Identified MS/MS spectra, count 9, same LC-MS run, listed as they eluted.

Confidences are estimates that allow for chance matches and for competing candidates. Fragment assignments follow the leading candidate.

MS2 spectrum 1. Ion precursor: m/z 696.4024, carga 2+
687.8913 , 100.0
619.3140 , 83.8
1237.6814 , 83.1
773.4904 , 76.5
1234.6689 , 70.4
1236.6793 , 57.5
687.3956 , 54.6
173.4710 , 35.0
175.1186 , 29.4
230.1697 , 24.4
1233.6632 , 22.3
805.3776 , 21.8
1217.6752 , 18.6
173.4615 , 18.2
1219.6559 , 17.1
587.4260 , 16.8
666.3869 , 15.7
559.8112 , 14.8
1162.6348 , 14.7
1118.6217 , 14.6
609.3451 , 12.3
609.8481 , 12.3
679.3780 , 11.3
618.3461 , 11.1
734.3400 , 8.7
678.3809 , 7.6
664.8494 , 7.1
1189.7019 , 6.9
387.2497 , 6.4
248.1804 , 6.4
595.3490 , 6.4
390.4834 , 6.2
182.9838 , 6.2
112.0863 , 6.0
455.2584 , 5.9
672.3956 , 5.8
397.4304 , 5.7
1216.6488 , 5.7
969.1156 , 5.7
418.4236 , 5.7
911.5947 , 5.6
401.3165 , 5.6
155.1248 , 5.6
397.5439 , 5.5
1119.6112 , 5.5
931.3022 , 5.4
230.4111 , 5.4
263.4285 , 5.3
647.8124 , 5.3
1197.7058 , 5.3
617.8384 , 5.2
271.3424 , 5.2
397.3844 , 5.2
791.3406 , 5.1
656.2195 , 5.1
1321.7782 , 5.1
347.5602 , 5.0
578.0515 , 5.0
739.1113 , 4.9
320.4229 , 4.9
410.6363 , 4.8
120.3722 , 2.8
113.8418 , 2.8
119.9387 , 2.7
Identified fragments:
- 175.1186: y1
- 619.3140: y6
- 734.3400: y7
- 805.3776: y8
- 587.4260: b1
- 773.4904: b3
- 1118.6217: b7
- 559.8112: b7 2+
- 1217.6752: b8
- 609.3451: b8 2+
- 687.3956: prec-H2O 2+
- 687.8913: prec-NH3 2+
- 112.0863: immonium R-NH3
- 230.1697: cleaved tag
- 609.8481: b8 2+ M+1
Match: (tmt)-K(tmt)ADGSSNVR
Confidence in the match: 95%
Theoretical neutral mass: 1390.7934 Da
Backbone bonds with an ion: 5 of 8
Organism: Chaetomium thermophilum

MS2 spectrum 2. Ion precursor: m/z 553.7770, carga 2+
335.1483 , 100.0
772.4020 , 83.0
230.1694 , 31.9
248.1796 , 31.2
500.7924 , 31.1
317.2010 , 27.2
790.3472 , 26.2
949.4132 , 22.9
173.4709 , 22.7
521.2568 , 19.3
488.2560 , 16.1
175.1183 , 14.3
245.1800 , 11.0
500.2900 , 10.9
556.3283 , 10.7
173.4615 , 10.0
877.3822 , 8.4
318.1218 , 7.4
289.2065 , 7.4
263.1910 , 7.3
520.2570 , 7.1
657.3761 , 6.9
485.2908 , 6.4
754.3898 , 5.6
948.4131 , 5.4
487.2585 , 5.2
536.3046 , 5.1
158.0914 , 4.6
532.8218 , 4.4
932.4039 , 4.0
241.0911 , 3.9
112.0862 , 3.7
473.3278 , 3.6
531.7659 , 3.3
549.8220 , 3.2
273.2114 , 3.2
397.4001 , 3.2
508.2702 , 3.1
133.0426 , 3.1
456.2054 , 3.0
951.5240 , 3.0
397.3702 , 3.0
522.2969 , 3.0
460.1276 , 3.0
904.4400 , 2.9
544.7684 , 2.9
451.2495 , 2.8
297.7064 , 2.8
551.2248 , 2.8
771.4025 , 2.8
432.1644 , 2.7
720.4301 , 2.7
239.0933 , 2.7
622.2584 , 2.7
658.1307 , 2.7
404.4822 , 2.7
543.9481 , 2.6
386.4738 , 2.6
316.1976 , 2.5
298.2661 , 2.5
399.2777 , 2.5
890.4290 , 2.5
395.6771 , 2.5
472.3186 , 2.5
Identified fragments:
- 175.1183: y1
- 335.1483: y2
- 551.2248: y4
- 622.2584: y5
- 790.3472: y7
- 395.6771: y7 2+
- 317.2010: b1
- 485.2908: b3
- 556.3283: b4
- 657.3761: b5
- 772.4020: b6
- 158.0914: y1-NH3
- 318.1218: y2-NH3
- 432.1644: y3-H2O
- 754.3898: b6-H2O
- 289.2065: a1
- 544.7684: prec-H2O 2+
- 456.2054: int. PAATD
- 112.0862: immonium R-NH3
- 133.0426: immonium C(cam)
- 230.1694: cleaved tag
Match: (tmt)-SPAATDC(cam)R
Confidence in the match: 99%
Theoretical neutral mass: 1105.5389 Da
Backbone bonds with an ion: 6 of 7
Organism: Chaetomium thermophilum

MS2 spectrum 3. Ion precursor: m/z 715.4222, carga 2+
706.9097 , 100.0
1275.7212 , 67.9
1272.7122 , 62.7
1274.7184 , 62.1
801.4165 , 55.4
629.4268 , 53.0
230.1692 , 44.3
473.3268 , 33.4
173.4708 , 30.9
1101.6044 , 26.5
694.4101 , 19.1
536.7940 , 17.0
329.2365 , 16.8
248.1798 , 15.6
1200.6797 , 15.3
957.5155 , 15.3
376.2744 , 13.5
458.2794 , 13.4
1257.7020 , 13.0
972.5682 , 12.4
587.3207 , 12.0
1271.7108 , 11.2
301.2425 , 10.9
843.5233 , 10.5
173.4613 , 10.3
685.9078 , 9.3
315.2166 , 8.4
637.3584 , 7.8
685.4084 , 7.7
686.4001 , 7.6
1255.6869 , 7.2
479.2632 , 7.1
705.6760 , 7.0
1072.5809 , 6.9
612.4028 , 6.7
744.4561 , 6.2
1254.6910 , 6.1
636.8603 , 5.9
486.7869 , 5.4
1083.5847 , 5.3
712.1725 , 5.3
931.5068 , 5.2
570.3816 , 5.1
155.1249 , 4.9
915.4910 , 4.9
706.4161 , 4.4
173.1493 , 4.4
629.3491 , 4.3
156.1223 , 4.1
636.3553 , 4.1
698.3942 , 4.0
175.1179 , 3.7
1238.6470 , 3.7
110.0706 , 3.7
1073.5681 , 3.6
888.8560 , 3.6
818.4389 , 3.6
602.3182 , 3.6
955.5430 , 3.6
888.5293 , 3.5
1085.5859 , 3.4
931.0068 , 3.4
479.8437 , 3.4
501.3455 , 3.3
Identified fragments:
- 376.2744: y1
- 473.3268: y2
- 629.4268: y3
- 744.4561: y4
- 843.5233: y5
- 972.5682: y6
- 486.7869: y6 2+
- 1101.6044: y7
- 329.2365: b1
- 458.2794: b2
- 587.3207: b3
- 801.4165: b5
- 957.5155: b6
- 479.2632: b6 2+
- 612.4028: y3-NH3
- 955.5430: y6-NH3
- 1083.5847: y7-H2O
- 301.2425: a1
- 706.4161: prec-H2O 2+
- 706.9097: prec-NH3 2+
- 230.1692: cleaved tag
Match: (tmt)-VEEVDRPK(tmt)
Confidence in the match: 99%
Theoretical neutral mass: 1428.8342 Da
Backbone bonds with an ion: 7 of 7
Organism: Chaetomium thermophilum

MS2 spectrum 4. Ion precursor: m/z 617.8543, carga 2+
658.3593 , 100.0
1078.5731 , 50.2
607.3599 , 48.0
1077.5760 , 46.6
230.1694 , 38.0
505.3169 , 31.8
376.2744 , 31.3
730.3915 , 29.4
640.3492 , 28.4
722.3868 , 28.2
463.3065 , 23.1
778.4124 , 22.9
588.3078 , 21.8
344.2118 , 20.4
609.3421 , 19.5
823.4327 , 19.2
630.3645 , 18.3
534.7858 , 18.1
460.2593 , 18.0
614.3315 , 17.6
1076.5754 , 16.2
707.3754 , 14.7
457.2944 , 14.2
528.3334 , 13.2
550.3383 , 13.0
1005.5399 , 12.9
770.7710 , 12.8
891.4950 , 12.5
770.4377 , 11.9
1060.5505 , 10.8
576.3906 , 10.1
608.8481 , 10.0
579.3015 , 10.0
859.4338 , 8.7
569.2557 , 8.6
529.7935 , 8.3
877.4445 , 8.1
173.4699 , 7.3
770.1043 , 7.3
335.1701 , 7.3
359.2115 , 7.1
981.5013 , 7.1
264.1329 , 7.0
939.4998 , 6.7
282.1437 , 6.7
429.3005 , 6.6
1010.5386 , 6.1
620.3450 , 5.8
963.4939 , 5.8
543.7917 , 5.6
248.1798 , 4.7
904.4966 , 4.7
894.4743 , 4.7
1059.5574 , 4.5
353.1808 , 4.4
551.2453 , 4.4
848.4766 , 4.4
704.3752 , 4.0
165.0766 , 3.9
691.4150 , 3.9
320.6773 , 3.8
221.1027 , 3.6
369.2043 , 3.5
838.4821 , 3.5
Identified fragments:
- 376.2744: y1
- 505.3169: y2
- 620.3450: y3
- 707.3754: y4
- 778.4124: y5
- 891.4950: y6
- 344.2118: b1
- 457.2944: b2
- 528.3334: b3
- 730.3915: b5
- 859.4338: b6
- 429.3005: a2
- 608.8481: prec-H2O 2+
- 609.3421: prec-NH3 2+
- 230.1694: cleaved tag
Match: (tmt)-NLASDEK(tmt)
Confidence in the match: 99%
Theoretical neutral mass: 1233.6971 Da
Backbone bonds with an ion: 6 of 6

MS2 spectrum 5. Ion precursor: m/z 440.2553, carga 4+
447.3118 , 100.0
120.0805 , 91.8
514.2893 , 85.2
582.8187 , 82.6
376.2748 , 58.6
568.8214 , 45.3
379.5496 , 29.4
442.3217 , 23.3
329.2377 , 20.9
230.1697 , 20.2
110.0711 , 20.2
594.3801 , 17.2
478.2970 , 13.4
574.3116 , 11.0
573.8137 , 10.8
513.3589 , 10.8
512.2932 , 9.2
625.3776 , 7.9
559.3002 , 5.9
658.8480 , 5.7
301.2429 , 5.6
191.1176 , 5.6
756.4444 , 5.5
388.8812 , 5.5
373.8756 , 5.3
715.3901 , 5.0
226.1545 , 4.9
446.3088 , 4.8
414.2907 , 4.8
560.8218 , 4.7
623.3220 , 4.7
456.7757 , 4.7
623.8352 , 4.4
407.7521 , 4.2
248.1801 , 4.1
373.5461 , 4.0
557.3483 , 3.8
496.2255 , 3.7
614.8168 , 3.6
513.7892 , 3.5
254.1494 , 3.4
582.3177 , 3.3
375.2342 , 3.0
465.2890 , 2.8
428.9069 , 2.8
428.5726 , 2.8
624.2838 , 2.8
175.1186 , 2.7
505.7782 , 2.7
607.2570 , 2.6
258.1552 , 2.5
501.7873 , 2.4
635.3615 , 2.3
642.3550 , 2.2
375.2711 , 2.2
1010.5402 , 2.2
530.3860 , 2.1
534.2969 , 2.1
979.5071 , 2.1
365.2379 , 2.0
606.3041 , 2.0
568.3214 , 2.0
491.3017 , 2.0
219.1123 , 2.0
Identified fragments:
- 376.2748: y1
- 447.3118: y2
- 594.3801: y3
- 501.7873: y6 2+
- 559.3002: y7 2+
- 658.8480: y9 2+
- 715.3901: y10 2+
- 329.2377: b1
- 442.3217: b2
- 513.3589: b3
- 756.4444: b5
- 456.7757: b6 2+
- 514.2893: b7 2+
- 582.8187: b8 2+
- 388.8812: b8 3+
- 614.8168: y8-NH3 2+
- 1010.5402: b7-NH3
- 505.7782: b7-NH3 2+
- 573.8137: b8-H2O 2+
- 301.2429: a1
- 191.1176: int. FA-CO
- 219.1123: int. FA
- 110.0711: immonium H
- 120.0805: immonium F
- 230.1697: cleaved tag
- 574.3116: b8-H2O 2+ M+1
Match: (tmt)-VLAQDRDHFAK(tmt)
Confidence in the match: 99%
Theoretical neutral mass: 1756.9990 Da
Backbone bonds with an ion: 10 of 10
Organism: Chaetomium thermophilum

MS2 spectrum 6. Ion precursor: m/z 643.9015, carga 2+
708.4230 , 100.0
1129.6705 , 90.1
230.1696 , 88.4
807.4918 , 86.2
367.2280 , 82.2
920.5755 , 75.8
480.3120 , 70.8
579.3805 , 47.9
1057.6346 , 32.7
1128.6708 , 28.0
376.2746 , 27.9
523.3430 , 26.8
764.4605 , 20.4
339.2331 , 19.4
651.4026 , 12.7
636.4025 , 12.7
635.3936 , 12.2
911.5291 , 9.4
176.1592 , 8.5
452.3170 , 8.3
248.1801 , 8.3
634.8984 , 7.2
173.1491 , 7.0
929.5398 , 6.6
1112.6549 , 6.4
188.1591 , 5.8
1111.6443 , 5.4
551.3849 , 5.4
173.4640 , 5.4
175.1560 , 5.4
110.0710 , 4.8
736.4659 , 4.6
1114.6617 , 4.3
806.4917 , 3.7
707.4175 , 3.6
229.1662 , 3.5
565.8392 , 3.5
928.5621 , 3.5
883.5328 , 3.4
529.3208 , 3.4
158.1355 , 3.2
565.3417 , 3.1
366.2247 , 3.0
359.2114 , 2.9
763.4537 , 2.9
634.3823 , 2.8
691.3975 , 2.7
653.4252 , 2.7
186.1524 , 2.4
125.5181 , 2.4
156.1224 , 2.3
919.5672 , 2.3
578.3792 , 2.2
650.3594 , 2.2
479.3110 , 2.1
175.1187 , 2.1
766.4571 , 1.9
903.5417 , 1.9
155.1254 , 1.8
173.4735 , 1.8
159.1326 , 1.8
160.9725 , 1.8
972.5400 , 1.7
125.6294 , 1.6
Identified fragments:
- 376.2746: y1
- 523.3430: y2
- 651.4026: y3
- 708.4230: y4
- 807.4918: y5
- 920.5755: y6
- 367.2280: b1
- 480.3120: b2
- 579.3805: b3
- 636.4025: b4
- 764.4605: b5
- 911.5291: b6
- 691.3975: y4-NH3
- 903.5417: y6-NH3
- 339.2331: a1
- 452.3170: a2
- 551.3849: a3
- 736.4659: a5
- 883.5328: a6
- 634.8984: prec-H2O 2+
- 635.3936: prec-NH3 2+
- 110.0710: immonium H
- 230.1696: cleaved tag
Match: (tmt)-HLVGQFK(tmt)
Confidence in the match: 99%
Theoretical neutral mass: 1285.7912 Da
Backbone bonds with an ion: 6 of 6
Organism: Chaetomium thermophilum

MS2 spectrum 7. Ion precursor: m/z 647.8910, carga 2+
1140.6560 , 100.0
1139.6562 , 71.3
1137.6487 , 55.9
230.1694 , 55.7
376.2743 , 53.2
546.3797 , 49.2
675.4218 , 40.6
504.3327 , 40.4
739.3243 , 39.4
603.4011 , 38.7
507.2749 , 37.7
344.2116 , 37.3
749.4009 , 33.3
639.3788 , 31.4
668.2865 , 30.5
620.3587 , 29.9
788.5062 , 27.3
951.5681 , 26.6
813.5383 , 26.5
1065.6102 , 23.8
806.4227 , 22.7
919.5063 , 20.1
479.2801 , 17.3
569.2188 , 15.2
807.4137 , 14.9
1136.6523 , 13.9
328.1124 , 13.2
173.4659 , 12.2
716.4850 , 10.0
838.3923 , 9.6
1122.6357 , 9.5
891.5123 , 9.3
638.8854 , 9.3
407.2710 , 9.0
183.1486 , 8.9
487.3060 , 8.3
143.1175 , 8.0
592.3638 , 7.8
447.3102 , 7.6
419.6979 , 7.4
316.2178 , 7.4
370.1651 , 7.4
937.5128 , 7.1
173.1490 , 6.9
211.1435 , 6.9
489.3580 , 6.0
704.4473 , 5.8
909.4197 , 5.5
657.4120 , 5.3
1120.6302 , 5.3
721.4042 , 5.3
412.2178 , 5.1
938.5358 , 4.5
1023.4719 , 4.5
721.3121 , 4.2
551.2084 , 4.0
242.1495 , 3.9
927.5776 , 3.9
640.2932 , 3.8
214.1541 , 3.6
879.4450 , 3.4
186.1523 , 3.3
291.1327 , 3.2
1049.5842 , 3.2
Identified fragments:
- 376.2743: y1
- 489.3580: y2
- 546.3797: y3
- 675.4218: y4
- 788.5062: y5
- 951.5681: y6
- 344.2116: b1
- 507.2749: b2
- 620.3587: b3
- 749.4009: b4
- 806.4227: b5
- 919.5063: b6
- 657.4120: y4-H2O
- 316.2178: a1
- 479.2801: a2
- 592.3638: a3
- 721.4042: a4
- 891.5123: a6
- 638.8854: prec-H2O 2+
- 639.3788: prec-NH3 2+
- 230.1694: cleaved tag
Match: (tmt)-NYIEGIK(tmt)
Confidence in the match: 99%
Theoretical neutral mass: 1293.7698 Da
Backbone bonds with an ion: 6 of 6
Organism: Chaetomium thermophilum

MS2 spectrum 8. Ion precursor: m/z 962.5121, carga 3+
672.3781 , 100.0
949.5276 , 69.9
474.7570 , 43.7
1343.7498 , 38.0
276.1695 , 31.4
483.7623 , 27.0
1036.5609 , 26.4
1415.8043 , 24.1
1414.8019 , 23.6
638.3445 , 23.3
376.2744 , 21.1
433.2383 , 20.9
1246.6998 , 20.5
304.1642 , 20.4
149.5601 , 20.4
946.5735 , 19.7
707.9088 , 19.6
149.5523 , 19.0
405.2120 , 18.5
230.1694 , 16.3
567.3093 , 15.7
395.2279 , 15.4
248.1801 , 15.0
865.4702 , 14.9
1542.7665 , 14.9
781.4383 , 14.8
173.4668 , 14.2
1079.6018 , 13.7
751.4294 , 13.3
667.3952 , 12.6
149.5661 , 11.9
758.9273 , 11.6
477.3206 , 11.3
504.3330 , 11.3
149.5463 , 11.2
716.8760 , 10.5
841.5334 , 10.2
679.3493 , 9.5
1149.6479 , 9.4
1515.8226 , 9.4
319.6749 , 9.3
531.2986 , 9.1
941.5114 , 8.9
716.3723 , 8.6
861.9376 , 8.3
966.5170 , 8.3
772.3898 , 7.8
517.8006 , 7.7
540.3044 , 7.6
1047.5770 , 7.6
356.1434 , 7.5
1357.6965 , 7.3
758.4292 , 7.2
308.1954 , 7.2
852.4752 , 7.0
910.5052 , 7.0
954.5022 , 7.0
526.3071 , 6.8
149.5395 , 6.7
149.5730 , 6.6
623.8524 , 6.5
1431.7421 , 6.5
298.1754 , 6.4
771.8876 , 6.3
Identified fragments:
- 376.2744: y1
- 504.3330: y2
- 667.3952: y3
- 781.4383: y4
- 852.4752: y5
- 949.5276: y6
- 1036.5609: y7
- 1149.6479: y8
- 1246.6998: y9
- 623.8524: y9 2+
- 1343.7498: y10
- 672.3781: y10 2+
- 567.3093: b3
- 638.3445: b4
- 319.6749: b4 2+
- 751.4294: b5
- 865.4702: b6
- 433.2383: b6 2+
- 966.5170: b7
- 483.7623: b7 2+
- 1079.6018: b8
- 540.3044: b8 2+
- 1357.6965: b10
- 679.3493: b10 2+
- 1542.7665: b12
- 771.8876: b12 2+
- 474.7570: b7-H2O 2+
- 531.2986: b8-H2O 2+
- 298.1754: int. PLS
- 308.1954: int. PPL
- 395.2279: int. PPLS
- 230.1694: cleaved tag
- 772.3898: b12 2+ M+1
Match: (tmt)-AEHALNTLYDGQPPLSPANYQK(tmt)
Confidence in the match: 99%
Theoretical neutral mass: 2884.5125 Da
Backbone bonds with an ion: 17 of 21
Organism: Chaetomium thermophilum

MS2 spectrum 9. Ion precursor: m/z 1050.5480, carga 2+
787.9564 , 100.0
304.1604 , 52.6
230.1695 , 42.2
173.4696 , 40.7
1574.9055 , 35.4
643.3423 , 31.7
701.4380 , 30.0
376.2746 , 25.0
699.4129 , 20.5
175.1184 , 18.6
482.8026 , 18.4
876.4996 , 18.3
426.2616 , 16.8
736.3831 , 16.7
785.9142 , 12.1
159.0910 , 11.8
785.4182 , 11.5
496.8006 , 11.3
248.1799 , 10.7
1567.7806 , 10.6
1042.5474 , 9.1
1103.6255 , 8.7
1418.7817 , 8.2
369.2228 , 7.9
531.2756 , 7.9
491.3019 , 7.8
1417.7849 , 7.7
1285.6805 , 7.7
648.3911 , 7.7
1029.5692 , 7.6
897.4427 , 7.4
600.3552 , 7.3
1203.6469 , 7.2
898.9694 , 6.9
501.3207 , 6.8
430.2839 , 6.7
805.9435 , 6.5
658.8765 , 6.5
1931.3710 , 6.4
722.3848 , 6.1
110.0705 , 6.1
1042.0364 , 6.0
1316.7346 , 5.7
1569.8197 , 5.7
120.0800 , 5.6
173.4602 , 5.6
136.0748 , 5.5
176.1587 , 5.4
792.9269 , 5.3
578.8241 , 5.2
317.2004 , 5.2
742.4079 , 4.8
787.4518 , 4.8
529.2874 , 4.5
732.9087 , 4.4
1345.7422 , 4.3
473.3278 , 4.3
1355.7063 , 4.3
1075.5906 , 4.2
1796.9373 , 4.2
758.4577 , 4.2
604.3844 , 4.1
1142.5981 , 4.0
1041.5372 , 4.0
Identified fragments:
- 175.1184: y1
- 304.1604: y2
- 897.4427: y7
- 1569.8197: y10
- 785.4182: y10 2+
- 531.2756: b2
- 1203.6469: b5
- 1316.7346: b6
- 658.8765: b6 2+
- 805.9435: b8 2+
- 1796.9373: b10
- 898.9694: b10 2+
- 1041.5372: prec-H2O 2+
- 1042.0364: prec-NH3 2+
- 120.0800: immonium F
- 159.0910: immonium W
- 230.1695: cleaved tag
- 785.9142: y10 2+ M+1
- 1042.5474: prec-NH3 2+ M+1
Match: (tmt)-WDK(tmt)WEIFFADER
Confidence in the match: 99%
Theoretical neutral mass: 2099.0882 Da
Backbone bonds with an ion: 6 of 11
Organism: Chaetomium thermophilum

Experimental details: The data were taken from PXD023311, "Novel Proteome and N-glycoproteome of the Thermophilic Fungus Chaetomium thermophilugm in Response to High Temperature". Taxon: Thermochaetoides thermophila. Recorded for this sample: strain: CGMCC 3.17990; material: mycelium; medium: CCM medium; time: 3 days growth; temperature: 30, 50 and 55 °C mixed in one TMT set; fraction: 8. Protein cleavage by trypsin. Run on Q Exactive Plus, fragmented with HCD.